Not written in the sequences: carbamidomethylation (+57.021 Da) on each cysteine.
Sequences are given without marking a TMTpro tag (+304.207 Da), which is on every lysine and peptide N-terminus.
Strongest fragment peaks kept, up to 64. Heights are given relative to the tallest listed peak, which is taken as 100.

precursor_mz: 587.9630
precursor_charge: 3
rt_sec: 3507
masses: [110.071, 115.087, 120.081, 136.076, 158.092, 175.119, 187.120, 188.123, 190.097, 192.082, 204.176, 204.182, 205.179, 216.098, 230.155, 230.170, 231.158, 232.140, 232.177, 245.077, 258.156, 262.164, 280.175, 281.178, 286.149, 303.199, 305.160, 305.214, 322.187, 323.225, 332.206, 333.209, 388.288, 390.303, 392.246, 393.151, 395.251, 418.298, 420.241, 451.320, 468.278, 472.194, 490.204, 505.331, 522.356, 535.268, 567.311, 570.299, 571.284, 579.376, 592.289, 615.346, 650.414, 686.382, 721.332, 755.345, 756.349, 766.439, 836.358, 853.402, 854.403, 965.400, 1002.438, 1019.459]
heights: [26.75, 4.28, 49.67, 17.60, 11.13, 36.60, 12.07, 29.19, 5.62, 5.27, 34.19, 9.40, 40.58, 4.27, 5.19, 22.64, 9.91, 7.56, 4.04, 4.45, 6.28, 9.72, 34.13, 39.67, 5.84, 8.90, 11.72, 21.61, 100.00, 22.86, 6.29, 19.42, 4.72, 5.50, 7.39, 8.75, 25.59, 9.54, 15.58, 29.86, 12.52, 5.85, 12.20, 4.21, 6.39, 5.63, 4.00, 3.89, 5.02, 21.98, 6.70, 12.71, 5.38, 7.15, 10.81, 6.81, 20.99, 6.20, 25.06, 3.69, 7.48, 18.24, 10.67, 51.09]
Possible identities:
- DDGEDEFAGAK, probability 0.99
Theoretical neutral mass: 1760.8714 Da; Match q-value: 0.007; Organism: Mus musculus; Observed mass: 1760.867 Da; Stretches of unproven order: none
Ions assigned: 120.08: imm(F), 305.21: tag ion, 392.25: a1, 420.24: b1, 451.32: y1, 505.33: y2-NH3, 522.36: y2, 535.27: b2, 579.38: y3, 592.29: b3, 650.41: y4, 721.33: b4, 836.36: b5, 965.40: b6

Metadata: The sample under study is from Mus musculus. Digestion of the proteins employed trypsin. Run on Orbitrap Fusion Lumos.